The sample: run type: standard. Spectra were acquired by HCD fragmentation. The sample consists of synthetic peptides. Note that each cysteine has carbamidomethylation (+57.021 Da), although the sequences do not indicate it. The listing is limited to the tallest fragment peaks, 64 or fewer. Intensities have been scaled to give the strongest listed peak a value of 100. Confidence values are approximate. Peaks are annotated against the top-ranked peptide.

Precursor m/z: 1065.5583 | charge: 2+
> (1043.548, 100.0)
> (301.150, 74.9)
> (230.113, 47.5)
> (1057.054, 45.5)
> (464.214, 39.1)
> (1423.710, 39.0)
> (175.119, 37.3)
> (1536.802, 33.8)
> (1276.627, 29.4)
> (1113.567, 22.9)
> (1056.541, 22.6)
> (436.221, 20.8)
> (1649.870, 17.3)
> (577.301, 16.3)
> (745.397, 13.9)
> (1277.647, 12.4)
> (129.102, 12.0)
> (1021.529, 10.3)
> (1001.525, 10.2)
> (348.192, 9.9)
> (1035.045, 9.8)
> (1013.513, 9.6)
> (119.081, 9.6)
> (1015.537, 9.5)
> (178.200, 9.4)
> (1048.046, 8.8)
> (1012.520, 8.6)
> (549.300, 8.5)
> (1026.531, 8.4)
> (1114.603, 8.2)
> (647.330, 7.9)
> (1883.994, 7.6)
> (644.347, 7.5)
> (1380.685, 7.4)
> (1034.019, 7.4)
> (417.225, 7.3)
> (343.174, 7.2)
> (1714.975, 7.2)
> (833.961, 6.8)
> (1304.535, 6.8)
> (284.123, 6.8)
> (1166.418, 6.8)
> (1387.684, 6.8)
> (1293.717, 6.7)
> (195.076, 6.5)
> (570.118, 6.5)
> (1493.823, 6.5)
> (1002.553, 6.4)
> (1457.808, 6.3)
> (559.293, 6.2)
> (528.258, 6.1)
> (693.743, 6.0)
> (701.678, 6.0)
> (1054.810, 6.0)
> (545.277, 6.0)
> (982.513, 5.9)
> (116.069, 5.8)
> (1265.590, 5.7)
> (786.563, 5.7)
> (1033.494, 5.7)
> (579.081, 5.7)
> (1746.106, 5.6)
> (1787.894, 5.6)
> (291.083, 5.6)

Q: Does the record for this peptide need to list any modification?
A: No, there is none to report.

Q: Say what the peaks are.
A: y(1) 175.119, y(4) 417.225, y(5) 545.277, y(6) 644.347, y(7) 745.397, y(11)²⁺ 647.330, y(14)²⁺ 833.961, b(2) 230.113, b(3) 301.150, b(4) 464.214, b(5) 577.301, y(3)-NH3 343.174, y(5)-NH3 528.258, y(9)-NH3 1012.520, y(10)-NH3 1113.567, y(11)-NH3 1276.627, y(12)-NH3 1423.710, y(13)-NH3 1536.802, y(14)-NH3 1649.870, y(16)-NH3 1883.994, b(3)-NH3 284.123, b(5)-H2O 559.293, b(8)-H2O 982.513, a(4) 436.221, a(5) 549.300, parent-H2O²⁺ 1056.541, parent-NH3²⁺ 1057.054, int. AYI 348.192

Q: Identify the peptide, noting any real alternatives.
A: TQAYILFYTQRTVQGNAR
How sure: 99%

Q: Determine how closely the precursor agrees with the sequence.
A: Error +0.1 ppm vs. calculated m/z 1065.5582.

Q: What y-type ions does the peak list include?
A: y1, y4, y5, y6, y7, y11 and y14.